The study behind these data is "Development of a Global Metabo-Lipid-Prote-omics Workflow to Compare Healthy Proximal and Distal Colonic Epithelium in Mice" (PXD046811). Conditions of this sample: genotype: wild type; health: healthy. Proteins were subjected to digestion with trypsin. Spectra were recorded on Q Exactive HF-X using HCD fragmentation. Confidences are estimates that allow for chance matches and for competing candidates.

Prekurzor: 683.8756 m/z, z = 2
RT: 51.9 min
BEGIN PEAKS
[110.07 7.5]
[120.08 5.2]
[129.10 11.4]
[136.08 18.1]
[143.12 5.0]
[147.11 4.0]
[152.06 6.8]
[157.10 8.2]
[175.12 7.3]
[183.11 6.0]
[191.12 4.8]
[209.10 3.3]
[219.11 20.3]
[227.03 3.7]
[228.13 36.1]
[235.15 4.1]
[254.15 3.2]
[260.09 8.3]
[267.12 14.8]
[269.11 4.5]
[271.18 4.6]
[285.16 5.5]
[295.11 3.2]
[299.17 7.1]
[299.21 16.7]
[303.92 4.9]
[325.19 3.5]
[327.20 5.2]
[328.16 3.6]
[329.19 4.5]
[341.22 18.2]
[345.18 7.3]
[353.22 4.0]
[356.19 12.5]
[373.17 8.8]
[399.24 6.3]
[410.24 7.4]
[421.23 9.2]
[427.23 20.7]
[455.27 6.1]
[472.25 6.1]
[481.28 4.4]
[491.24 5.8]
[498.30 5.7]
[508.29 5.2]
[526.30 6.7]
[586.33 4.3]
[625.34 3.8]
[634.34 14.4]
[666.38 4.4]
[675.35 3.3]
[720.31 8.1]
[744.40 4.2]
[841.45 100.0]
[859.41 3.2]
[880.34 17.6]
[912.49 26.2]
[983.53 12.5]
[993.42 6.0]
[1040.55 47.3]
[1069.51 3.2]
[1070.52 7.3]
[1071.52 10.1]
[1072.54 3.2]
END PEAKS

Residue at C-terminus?
R, arginine.

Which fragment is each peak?
175.12 = y1, 586.33 = y6, 744.40 = y8, 841.45 = y9, 421.23 = y9^2, 912.49 = y10, 983.53 = y11, 1040.55 = y12, 634.34 = y15^2, 157.10 = b2, 228.13 = b3, 327.20 = b4, 455.27 = b6, 526.30 = b7, 271.18 = y2-NH3, 625.34 = y15-H2O^2, 508.29 = b7-H2O, 129.10 = a2, 299.21 = a4, 498.30 = a7, 285.16 = internal GAVG, 299.17 = internal AVGA

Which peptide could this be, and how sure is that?
  VGAVGAAPGTGSGPLR (prob. 99%)

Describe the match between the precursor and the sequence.
The error is +0.1 ppm relative to the theoretical m/z of 683.8755.

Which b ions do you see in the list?
b2, b3, b4, b6 and b7.